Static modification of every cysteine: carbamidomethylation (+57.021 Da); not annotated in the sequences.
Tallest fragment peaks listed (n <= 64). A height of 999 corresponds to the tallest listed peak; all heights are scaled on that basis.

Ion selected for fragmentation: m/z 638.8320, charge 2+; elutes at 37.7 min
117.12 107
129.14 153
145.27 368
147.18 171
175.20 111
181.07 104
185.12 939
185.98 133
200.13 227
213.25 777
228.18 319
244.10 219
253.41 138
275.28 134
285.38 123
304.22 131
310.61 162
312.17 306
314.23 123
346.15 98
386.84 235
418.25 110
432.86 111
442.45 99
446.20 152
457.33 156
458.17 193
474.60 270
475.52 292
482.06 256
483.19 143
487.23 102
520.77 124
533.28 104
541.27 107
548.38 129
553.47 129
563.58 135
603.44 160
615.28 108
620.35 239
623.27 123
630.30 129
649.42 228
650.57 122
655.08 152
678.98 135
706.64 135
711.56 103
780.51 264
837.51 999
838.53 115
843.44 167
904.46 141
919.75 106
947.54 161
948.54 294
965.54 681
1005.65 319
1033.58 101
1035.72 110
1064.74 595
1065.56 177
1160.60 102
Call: VIVQGMTGSEGAK (confident, 99%)
Modified residues: none
Intensity explained: 49%
Source protein: Succinate--CoA ligase [ADP-forming] subunit alpha (sucD, Q9RUY2)
Organism: Deinococcus radiodurans
Stretches of unproven order: V1-I2, G8-E10, G11-A12
Peak annotations: 129.14 y1-H2O | 147.18 y1 | 185.12 a2 | 200.13 y2-H2O | 213.25 b2 | 275.28 y3 | 312.17 b3 | 548.38 y6 | 649.42 y7 | 650.57 y7 M+1 | 711.56 b7-H2O | 780.51 y8 | 837.51 y9 | 838.53 y9 M+1 | 947.54 y10-H2O | 948.54 y10-NH3 | 965.54 y10 | 1064.74 y11 | 1065.56 y11 M+1 | 1160.60 y12-NH3

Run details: Protease for the digest: trypsin. Precursors were fragmented using HCD. Fragment masses are of low resolution, good to about 0.5 m/z.